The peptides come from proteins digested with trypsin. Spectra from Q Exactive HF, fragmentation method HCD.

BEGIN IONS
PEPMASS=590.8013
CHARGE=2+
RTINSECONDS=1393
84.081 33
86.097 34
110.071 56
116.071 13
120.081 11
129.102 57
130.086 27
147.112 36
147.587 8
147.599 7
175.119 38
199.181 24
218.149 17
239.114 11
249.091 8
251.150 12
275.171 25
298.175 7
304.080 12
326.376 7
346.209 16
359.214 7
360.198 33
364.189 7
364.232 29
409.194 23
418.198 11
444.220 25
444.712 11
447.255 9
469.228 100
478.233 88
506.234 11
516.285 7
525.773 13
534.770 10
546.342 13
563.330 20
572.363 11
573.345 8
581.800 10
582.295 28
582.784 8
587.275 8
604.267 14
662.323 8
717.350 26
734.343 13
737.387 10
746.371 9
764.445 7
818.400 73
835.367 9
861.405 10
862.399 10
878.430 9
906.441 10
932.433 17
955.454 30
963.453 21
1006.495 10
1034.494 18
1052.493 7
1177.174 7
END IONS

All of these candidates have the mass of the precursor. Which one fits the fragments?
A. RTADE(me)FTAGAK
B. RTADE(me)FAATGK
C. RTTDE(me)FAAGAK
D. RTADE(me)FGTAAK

A, namely RTADE(me)FTAGAK. The matched b and y ions number 13 for A, 7 for B, 8 for C and 9 for D.

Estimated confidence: 90%
Peak annotations: 147.112: y1 +K, 218.149: y2 +A, 275.171: y3 +G, 346.209: y4 +A, 447.255: y5 +T, 737.387: y7 +E(me)F, 444.220: b4, 587.275: b5 +E(me), 734.343: b6 +F, 418.198: b7(2+) +T, 906.441: b8 +A, 963.453: b9 +G, 1034.494: b10 +A, 129.102: y1-18, 130.086: y1-17, 1006.495: y10-18, 409.194: b7-18(2+), 444.712: b8-18(2+), 878.430: a8, 581.800: prec-18(2+), 582.295: prec-17(2+), 84.081: imm K-17, 120.081: imm F